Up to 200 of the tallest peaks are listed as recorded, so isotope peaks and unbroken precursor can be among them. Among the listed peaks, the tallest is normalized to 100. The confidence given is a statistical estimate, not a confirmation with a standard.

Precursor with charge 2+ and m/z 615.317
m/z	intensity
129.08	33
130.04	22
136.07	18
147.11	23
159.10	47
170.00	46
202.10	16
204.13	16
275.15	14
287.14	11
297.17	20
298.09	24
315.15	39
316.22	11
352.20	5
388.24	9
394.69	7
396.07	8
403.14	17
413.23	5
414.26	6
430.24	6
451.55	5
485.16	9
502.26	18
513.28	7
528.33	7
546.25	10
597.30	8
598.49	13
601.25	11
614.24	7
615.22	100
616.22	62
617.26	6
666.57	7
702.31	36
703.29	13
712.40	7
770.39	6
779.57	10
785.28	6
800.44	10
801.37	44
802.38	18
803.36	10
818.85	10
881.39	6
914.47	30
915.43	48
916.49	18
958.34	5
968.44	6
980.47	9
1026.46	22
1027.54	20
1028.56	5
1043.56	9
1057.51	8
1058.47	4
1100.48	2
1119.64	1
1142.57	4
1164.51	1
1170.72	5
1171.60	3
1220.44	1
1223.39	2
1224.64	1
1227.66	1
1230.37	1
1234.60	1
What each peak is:
  147.11 y1 +K
  275.15 y2 +Q
  388.24 y3 +L
  502.26 y4 +N
  800.44 y7 +AQV
  915.43 y8 +D
  1043.56 y9 +Q
  315.15 b2 +WQ
  430.24 b3 +D
  129.08 y1-H2O
  485.16 y4-NH3
  712.40 y6-NH3
  513.28 y9-H2O 2+
  297.17 b2-H2O
  298.09 b2-NH3
  413.23 b3-NH3
  287.14 a2
  601.25 y5 or a5
  916.49 y8 13C
Putative IDs: {"WQDAQVNLQK": 0.99}
Mods: none | Elemental formula: C54H84N16O17 | Matched intensity: 30% | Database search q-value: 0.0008 | Stretches of unproven order: A4-V6

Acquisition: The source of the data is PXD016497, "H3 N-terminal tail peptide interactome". The specimen is from Xenopus laevis. The study asks why the histone variant H3.3, and in particular its serine 31, is required for Xenopus gastrulation. Biotinylated H3.3 N-terminal tail peptides (wild type, S31A, phospho-mimic S31D) were used as baits in pull-downs from interphase or mitotic Xenopus egg extracts to identify proteins attracted or repelled by the S31 change. Sample conditions: material: egg extract; extract: biotinylated H3.3 N-terminal tail peptide pull-down, streptavidin beads. The digestion used trypsin. Precursors were fragmented using HCD; instrument: Orbitrap Fusion. Expect fragment mass errors of up to 0.5 m/z.